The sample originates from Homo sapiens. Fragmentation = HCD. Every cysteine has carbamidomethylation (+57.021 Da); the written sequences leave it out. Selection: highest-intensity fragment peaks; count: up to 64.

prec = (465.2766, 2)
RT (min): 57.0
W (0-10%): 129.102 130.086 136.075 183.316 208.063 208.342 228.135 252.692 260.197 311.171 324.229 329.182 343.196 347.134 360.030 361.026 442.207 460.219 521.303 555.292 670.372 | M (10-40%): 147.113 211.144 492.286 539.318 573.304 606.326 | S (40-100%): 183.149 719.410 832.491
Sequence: PLLNTMIK (99%)
Modified residues: none; Molecular formula: C42H76N10O11S; Calculated monoisotopic mass: 928.5416 Da; Precursor mass error: -3.1 ppm; Share of listed intensity explained: 85%; Bonds covered: 7 of 7; Protein's organism: Homo sapiens; Stretches of unproven order: none
Fragment assignments: y6 = 719.410 | a2 = 183.149 | y7 = 832.491 | b2 = 211.144 | y1 = 147.113 | y5 = 606.326 | b5 = 539.318 | y4 = 492.286 | y2 = 260.197 | int LNTM = 460.219 | y1-NH3 = 130.086 | b3 = 324.229 | y1-H2O = 129.102 | int LNT = 329.182 | b5-H2O = 521.303 | int LNT-H2O = 311.171 | int LN = 228.135